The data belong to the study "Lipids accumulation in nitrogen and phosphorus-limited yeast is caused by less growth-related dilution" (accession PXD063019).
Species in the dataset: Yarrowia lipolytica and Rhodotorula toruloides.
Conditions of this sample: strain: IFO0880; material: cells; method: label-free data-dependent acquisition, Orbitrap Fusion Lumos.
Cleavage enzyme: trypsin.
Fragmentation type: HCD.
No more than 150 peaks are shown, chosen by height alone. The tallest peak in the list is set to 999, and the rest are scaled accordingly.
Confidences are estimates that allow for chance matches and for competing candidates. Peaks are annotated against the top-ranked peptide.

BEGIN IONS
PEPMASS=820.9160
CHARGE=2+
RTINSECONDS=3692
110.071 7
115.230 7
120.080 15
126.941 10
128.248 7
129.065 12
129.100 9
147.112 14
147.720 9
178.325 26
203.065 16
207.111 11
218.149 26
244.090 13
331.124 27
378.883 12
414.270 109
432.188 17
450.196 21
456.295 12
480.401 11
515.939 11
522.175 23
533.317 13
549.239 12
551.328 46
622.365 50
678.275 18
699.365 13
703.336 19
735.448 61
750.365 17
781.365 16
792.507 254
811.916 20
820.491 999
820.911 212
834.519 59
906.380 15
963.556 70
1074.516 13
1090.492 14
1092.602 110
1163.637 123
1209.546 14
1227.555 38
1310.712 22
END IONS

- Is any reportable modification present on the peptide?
  None to report.

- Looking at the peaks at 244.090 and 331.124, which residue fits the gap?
  The gap comes to 87.034. The residue that fits is serine (S), residue mass 87.032.

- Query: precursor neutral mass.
  The calculation (m/z − 1.00728) × 2 returns 1639.817 Da.

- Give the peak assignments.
  147.11 y1 +K; 218.15 y2 +A; 414.27 y4 +PV; 551.33 y5 +H; 622.37 y6 +A; 735.45 y7 +L; 834.52 y8 +V; 963.56 y9 +E; 1092.60 y10 +E; 1163.64 y11 +A; 1310.71 y12 +F; 699.37 y13++ +S; 129.07 b2 +GA; 244.09 b3 +D; 331.12 b4 +S; 678.28 b7 +FAE; 906.38 b9 +EV; 1090.49 b11 +LA; 1227.56 b12 +H; 129.10 y1-H2O; 1209.55 b12-H2O; 703.34 b14-H2O++; 811.92 parent-H2O++; 820.91 parent++; 203.07 int(DS); 110.07 imm H; 120.08 imm F

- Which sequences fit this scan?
  GADSFAEEVLAHPVAK (prob. 0.99)

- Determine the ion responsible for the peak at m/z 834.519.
  m/z 834.519 represents y8, namely the last 8 residues (VLAHPVAK), charge 1+.

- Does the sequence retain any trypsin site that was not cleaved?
  No.